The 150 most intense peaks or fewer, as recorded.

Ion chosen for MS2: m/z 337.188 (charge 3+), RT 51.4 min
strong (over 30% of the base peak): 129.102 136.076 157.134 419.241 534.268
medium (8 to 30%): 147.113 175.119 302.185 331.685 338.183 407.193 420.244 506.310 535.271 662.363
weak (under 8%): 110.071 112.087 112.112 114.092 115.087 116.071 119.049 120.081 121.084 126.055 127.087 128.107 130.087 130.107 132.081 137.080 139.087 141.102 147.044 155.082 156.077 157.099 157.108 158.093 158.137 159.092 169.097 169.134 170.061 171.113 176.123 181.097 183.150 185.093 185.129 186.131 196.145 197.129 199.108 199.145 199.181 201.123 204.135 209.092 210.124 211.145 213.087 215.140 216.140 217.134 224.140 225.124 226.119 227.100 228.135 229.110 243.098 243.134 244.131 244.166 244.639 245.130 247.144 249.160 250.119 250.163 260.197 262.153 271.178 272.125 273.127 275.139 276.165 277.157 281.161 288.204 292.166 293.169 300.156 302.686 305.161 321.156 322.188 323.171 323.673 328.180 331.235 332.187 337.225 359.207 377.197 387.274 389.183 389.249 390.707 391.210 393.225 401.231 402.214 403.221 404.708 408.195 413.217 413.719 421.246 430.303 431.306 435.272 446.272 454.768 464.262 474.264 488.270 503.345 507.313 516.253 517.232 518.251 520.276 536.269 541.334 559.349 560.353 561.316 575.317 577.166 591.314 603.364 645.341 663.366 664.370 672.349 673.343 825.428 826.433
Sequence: AIYKDPFR
Match confidence: 0.99
Not ruled out: none close
PTMs: none | Calculated mass: 1008.5393 Da | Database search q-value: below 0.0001
Interpreted peaks:
m/z 112.087: Imm-R-NH3
m/z 120.081: Imm-F
m/z 121.084: Imm-F iso1
m/z 136.076: Imm-Y
m/z 137.080: Imm-Y iso1
m/z 157.108: y(1)-H2O
m/z 157.134: a(2)
m/z 158.093: y(1)-NH3
m/z 158.137: a(2) iso1
m/z 175.119: y(1)
m/z 176.123: y(1) iso1
m/z 185.093: internal DP-CO
m/z 185.129: b(2)
m/z 186.131: b(2) iso1
m/z 210.124: y(3)++
m/z 213.087: internal DP
m/z 217.134: internal PF-CO
m/z 244.131: internal KD
m/z 245.130: internal PF
m/z 249.160: internal IY-CO
m/z 250.163: internal IY-CO iso1
m/z 277.157: internal IY
m/z 292.166: internal YK
m/z 293.169: internal YK iso1
m/z 305.161: y(2)-NH3
m/z 322.188: y(2)
m/z 323.171: y(5)-NH3++
m/z 323.673: y(5)-NH3++ iso1
m/z 331.685: y(5)++
m/z 332.187: y(5)++ iso1
m/z 401.231: y(3)-H2O
m/z 402.214: y(3)-NH3
m/z 403.221: y(3)-NH3 iso1
m/z 404.708: y(6)-NH3++
m/z 407.193: internal YKD
m/z 408.195: internal YKD iso1
m/z 413.217: y(6)++
m/z 413.719: y(6)++ iso1
m/z 419.241: y(3)
m/z 420.244: y(3) iso1
m/z 421.246: y(3) iso2
m/z 516.253: y(4)-H2O
m/z 520.276: internal IYKD
m/z 534.268: y(4)
m/z 535.271: y(4) iso1
m/z 591.314: b(5)
m/z 645.341: y(5)-NH3
m/z 662.363: y(5)
m/z 663.366: y(5) iso1
m/z 664.370: y(5) iso2
m/z 825.428: y(6)
m/z 826.433: y(6) iso1

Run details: Sample: Bombyx mori. Experimental condition: material: whole animal; time: pupa, day 3 post-pupation; stage: pupa. The proteins underwent trypsin digestion. Note that the data were acquired on Orbitrap Exploris 480 with HCD fragmentation.